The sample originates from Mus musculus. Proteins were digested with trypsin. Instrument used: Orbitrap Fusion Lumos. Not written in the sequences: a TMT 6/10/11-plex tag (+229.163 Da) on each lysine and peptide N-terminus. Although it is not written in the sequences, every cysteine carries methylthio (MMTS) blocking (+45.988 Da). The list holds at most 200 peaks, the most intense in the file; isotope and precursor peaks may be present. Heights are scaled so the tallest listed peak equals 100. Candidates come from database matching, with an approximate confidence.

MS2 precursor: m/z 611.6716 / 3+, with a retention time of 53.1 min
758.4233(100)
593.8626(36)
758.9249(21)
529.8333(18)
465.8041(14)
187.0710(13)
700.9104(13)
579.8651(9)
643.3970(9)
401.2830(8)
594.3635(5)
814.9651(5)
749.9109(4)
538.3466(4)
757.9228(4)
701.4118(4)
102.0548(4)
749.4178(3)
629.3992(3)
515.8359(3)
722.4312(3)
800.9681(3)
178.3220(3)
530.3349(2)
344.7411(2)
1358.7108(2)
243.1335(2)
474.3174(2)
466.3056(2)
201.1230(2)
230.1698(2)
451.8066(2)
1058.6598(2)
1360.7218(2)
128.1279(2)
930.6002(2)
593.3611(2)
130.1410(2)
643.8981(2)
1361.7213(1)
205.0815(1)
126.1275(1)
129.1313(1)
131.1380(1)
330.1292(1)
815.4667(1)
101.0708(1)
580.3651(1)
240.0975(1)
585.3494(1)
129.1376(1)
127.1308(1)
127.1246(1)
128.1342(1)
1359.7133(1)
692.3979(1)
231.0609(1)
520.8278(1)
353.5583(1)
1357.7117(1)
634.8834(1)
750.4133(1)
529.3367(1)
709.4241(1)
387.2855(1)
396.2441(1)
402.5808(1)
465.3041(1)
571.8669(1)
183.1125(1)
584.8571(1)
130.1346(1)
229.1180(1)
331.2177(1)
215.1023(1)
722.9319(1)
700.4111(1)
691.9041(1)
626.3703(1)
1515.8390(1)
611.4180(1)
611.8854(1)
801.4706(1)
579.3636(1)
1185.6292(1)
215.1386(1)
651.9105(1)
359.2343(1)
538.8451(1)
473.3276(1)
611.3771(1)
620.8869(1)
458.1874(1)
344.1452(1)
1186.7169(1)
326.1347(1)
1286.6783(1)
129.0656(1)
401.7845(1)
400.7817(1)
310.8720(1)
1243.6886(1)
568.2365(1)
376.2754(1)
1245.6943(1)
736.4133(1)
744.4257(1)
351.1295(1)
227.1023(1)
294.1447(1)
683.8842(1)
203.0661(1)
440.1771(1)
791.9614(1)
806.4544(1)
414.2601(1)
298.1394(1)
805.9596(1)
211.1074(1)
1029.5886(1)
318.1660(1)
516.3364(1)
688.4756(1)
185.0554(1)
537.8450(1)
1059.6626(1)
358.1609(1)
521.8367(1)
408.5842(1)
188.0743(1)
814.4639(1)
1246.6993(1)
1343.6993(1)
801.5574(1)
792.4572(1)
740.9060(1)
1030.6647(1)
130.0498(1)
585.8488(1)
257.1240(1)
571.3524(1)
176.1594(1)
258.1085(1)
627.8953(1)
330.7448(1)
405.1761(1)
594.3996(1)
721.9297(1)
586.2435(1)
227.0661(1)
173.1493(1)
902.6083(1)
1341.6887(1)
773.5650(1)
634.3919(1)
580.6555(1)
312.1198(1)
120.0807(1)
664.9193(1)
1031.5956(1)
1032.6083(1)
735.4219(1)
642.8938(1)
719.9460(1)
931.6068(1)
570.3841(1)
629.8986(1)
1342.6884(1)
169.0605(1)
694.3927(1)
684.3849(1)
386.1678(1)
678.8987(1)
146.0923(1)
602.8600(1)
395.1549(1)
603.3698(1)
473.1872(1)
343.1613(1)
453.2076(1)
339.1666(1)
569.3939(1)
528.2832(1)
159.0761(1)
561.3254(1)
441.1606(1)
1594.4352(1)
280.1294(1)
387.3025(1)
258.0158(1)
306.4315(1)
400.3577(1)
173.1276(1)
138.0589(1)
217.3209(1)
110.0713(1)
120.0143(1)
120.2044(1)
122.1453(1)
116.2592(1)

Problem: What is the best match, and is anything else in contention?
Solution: TKLEQQVDDLEG (99%)

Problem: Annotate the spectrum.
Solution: 758.42 b9^2 | 593.86 b6^2 | 758.92 b9^2 iso1 | 529.83 b5^2 | 465.80 b4^2 | 187.07 y2-H2O | 700.91 b8^2 | 643.40 b7^2 | 401.28 b3^2 | 594.36 b6^2 iso1 | 814.97 b10^2 | 749.91 b9-NH3^2 | 701.41 b8^2 iso1 | 102.05 E immonium | 749.42 b9-H2O^2 | 530.33 b5^2 iso1 | 344.74 b2^2 | 243.13 internal LE | 466.31 b4^2 iso1 | 201.12 internal DL-CO | 230.17 cleaved tag | 1058.66 b5 | 128.13 reporter ion | 930.60 b4 | 130.14 reporter ion | 643.90 b7^2 iso1 | 205.08 y2 | 126.13 reporter ion | 129.13 reporter ion | 131.14 reporter ion | 330.13 internal VDD | 815.47 b10^2 iso1 | 101.07 Q immonium | 240.10 internal EQ-H2O | 585.35 b6-NH3^2 | 129.14 reporter ion | 127.13 reporter ion | 127.12 reporter ion | 128.13 reporter ion | 692.40 b8-NH3^2 | 231.06 internal DD | 520.83 b5-H2O^2 | 634.88 b7-NH3^2 | 750.41 b9-NH3^2 iso1 | 584.86 b6-H2O^2 | 130.13 reporter ion | 229.12 internal DL | 331.22 b1 | 215.10 internal VD | 691.90 b8-H2O^2 | 1515.84 b9 | 215.14 internal LE-CO | 458.19 internal QVDD | 344.15 internal DDL | 1186.72 b6 | 401.78 b3^2 iso1 | 203.07 internal DD-CO | 806.45 b10-H2O^2 iso1 | 805.96 b10-H2O^2 | 318.17 y3 | 688.48 b2 | 1059.66 b5 iso1 | 358.16 internal DLE | 188.07 y2-H2O iso1 | 801.56 b3 | 1030.66 a5 | 585.85 b6-NH3^2 iso1 | 257.12 internal QQ | 258.11 internal EQ | 902.61 a4 | 773.57 a3 | 634.39 b7-H2O^2 | 931.61 b4 iso1 | 386.17 internal EQQ | 473.19 internal DDLE | 343.16 internal QVD

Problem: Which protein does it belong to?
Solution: Myosin-4 (Myh4, Q5SX39), residues 1029 to 1040 (other genes whose proteins hold it: 1).

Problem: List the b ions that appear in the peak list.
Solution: b1, b2, b3, b4, b5, b6, b7, b8, b9 and b10.

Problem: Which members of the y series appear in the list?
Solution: y2 and y3.